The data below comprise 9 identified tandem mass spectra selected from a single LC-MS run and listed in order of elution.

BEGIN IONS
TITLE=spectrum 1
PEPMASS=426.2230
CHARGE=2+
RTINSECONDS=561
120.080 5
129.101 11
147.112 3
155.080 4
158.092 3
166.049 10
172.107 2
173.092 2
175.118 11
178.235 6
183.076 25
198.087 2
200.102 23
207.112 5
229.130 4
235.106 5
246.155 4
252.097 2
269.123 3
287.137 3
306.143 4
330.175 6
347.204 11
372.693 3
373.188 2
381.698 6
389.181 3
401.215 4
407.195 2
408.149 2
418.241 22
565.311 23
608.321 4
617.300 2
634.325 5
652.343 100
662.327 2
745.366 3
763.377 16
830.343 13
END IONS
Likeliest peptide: AQSFATAR
Match confidence: 0.99
Chemical formula: C36H58N12O12 | Mass error: +2.0 ppm | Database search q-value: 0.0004 | Stretches of unproven order: A1-Q2
Peak identities: 120.080 imm(F), 155.080 internal AT-18, 158.092 y1-17, 172.107 a2, 173.092 internal AT, 175.118 y1, 183.076 b2-17, 200.102 b2, 207.112 internal SF-28, 229.130 y2-17, 235.106 internal SF, 246.155 y2, 269.123 b3-18, 287.137 b3, 306.143 internal SFA, 330.175 y3-17, 347.204 y3, 381.698 y7-18(2+), 401.215 y4-17, 407.195 internal SFAT, 418.241 y4, 565.311 y5, 634.325 y6-18, 652.343 y6, 763.377 y7-17

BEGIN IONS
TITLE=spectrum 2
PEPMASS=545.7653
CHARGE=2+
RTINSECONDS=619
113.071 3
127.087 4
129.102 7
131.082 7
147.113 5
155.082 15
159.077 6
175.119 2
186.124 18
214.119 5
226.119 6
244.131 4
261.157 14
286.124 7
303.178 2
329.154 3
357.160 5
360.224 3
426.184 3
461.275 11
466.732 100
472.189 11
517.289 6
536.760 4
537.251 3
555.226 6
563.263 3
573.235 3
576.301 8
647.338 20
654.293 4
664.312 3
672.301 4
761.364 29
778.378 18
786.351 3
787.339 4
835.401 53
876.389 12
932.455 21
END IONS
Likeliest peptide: GTPGMADTVNK
Match confidence: 0.99
Chemical formula: C44H75N13O17S | Mass error: +3.3 ppm | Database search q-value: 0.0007 | Stretches of unproven order: G1-T2
Peak identities: 127.087 internal PG-28, 129.102 y1-18, 131.082 a2, 147.113 y1, 155.082 internal PG, 159.077 b2, 186.124 internal VN-28, 214.119 internal VN, 244.131 y2-17, 261.157 y2, 286.124 internal PGM, 357.160 internal PGMA, 360.224 y3, 426.184 b5-18, 461.275 y4, 466.732 y9(2+), 472.189 internal PGMAD, 536.760 precursor-18(2+), 537.251 precursor-17(2+), 573.235 internal PGMADT, 576.301 y5, 647.338 y6, 778.378 y7, 835.401 y8, 932.455 y9

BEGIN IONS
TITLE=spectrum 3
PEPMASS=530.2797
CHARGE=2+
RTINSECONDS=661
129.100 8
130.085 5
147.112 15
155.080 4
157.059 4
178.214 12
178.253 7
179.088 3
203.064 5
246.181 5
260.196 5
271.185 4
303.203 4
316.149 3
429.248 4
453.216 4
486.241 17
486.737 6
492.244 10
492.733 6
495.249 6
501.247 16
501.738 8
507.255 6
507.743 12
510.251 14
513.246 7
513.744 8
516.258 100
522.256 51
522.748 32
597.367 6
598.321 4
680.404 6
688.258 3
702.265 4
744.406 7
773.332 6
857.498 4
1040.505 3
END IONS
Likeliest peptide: SDLM(+15.99)THVIK
Match confidence: 0.90
Chemical formula: C45H78N12O15S | Mass error: +1.7 ppm | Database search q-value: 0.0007 | Stretches of unproven order: S1-D2, T5-V7
Peak identities: 129.100 y1-18, 130.085 y1-17, 147.112 y1, 203.064 b2, 260.196 y2, 316.149 b3, 429.248 y7(2+), 597.367 y5, 680.404 y6-64, 744.406 y6, 857.498 y7

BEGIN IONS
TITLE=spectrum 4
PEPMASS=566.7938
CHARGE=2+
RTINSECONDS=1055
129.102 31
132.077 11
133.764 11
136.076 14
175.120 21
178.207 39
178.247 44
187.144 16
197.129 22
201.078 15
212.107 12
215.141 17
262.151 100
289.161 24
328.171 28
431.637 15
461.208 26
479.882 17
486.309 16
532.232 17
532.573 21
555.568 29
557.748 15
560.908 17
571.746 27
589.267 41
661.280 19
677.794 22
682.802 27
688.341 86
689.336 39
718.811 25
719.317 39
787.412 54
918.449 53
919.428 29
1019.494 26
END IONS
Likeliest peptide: ITMVVQGDNR
Match confidence: 0.99
Chemical formula: C46H81N15O16S | Mass error: +2.1 ppm | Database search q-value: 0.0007 | Stretches of unproven order: G7-D8
Peak identities: 175.120 y1, 187.144 a2, 197.129 b2-18, 215.141 b2, 289.161 y2, 328.171 b3-18, 461.208 y4, 589.267 y5, 688.341 y6, 787.412 y7, 918.449 y8, 1019.494 y9

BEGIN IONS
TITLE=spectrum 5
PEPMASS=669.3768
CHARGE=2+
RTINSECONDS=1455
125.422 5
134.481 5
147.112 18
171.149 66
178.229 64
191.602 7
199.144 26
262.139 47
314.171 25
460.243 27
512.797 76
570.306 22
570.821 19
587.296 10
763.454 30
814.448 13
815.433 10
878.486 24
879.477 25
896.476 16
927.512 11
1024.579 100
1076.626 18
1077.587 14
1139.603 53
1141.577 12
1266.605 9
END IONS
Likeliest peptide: VVDPLARPIDDK
Match confidence: 0.99
Chemical formula: C59H100N16O19 | Mass error: +3.0 ppm | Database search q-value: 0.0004 | Stretches of unproven order: A6-R7, P8-D10
Peak identities: 147.112 y1, 171.149 a2, 199.144 b2, 262.139 y2, 314.171 b3, 512.797 y9(2+), 570.306 y10(2+), 587.296 y5, 814.448 y7, 927.512 y8, 1024.579 y9, 1076.626 b10, 1139.603 y10

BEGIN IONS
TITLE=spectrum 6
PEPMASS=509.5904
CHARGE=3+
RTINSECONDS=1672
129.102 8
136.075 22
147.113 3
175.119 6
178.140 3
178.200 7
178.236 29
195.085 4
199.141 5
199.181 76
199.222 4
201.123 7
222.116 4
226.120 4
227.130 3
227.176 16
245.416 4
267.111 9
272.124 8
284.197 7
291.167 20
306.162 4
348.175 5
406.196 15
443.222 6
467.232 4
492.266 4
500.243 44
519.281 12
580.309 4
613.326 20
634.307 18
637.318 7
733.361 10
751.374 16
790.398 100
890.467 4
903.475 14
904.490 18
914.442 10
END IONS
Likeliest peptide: HEVTLGNYIGHMR
Match confidence: 0.99
Chemical formula: C66H103N21O19S | Mass error: +2.2 ppm | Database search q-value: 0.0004 | Stretches of unproven order: H1-E2, V3-T4
Peak identities: 136.075 imm(Y), 175.119 y1, 222.116 y3(2+), 267.111 b2, 306.162 y2, 348.175 b3-18, 443.222 y3, 467.232 b4, 500.243 y4, 580.309 b5, 613.326 y5, 637.318 b6, 733.361 b7-18, 751.374 b7, 914.442 b8
Likely interfering peptide: IIGVDIDSGK (2+), giving 147.113 y1, 227.176 b2, 284.197 b3, 291.167 y3, 406.196 y4, 519.281 y5, 634.307 y6, 790.398 y8

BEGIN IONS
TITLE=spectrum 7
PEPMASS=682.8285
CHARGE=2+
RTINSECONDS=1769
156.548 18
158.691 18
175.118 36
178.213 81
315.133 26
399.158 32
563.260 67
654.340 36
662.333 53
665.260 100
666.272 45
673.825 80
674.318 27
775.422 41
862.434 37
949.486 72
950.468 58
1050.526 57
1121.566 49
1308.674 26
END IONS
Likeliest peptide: QDATSSLVAGMER
Match confidence: 0.99
Chemical formula: C54H93N17O22S | Mass error: +1.7 ppm | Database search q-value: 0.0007 | Stretches of unproven order: Q1-D2, A9-E12
Peak identities: 175.118 y1, 315.133 b3, 399.158 b4-17, 563.260 y5, 662.333 y6, 673.825 precursor-18(2+), 674.318 precursor-17(2+), 775.422 y7, 862.434 y8, 949.486 y9, 1050.526 y10, 1121.566 y11

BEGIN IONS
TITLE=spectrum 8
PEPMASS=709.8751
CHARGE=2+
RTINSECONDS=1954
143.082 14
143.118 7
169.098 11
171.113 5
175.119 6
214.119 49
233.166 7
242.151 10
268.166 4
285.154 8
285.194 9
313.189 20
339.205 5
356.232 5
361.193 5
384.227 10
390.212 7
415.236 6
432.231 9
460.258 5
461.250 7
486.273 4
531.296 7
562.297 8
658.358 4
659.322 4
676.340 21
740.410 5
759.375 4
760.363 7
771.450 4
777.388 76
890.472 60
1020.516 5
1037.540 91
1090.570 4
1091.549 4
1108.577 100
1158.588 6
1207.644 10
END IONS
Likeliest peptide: FLSNGELQAINGR
Match confidence: 0.90
Chemical formula: C61H99N19O20 | Mass error: +3.0 ppm | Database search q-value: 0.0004 | Stretches of unproven order: F1-L2, S3-E6, Q8-G12
Peak identities: 175.119 y1, 233.166 a2, 658.358 y6, 771.450 y7, 1158.588 y11

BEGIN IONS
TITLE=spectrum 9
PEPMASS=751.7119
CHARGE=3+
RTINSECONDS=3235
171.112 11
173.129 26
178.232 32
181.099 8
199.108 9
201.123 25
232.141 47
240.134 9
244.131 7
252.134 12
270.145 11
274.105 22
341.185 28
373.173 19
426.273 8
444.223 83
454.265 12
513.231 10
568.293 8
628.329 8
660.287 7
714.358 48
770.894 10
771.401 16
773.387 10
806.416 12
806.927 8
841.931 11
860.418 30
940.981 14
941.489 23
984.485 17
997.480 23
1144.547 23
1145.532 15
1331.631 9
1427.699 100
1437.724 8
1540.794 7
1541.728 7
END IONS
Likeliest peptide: VTGDPTAALPSVFHSLTDPDGR
Match confidence: 0.99
Chemical formula: C98H153N27O34 | Mass error: +2.9 ppm | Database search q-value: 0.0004 | Stretches of unproven order: V1-T2, G3-D4, P5-T6, P10-V12, T17-D18, P19-D20, G21-R22
Peak identities: 171.112 internal PT-28, 173.129 a2, 181.099 internal PT-18, 199.108 internal PT, 201.123 b2, 232.141 y2, 240.134 b3-18, 244.131 internal TAA, 252.134 internal PTA-18, 270.145 internal PTA, 274.105 internal TGD, 341.185 internal PTAA, 373.173 b4, 444.223 y4, 568.293 internal PSVFH, 660.287 y6, 714.358 y13(2+), 770.894 y14(2+), 771.401 y14(2+) isotope, 773.387 y7, 806.416 y15(2+), 841.931 y16(2+), 860.418 y8, 940.981 y18(2+), 941.489 y18(2+) isotope, 997.480 y9, 1144.547 y10, 1427.699 y13, 1540.794 y14

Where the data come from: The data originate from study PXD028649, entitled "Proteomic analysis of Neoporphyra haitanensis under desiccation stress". The sample comes from Pyropia haitanensis. Conditions of this sample: material: thalli; treatment: desiccation to 5% relative water content. Protease: trypsin. Measured on Orbitrap Fusion Lumos (HCD).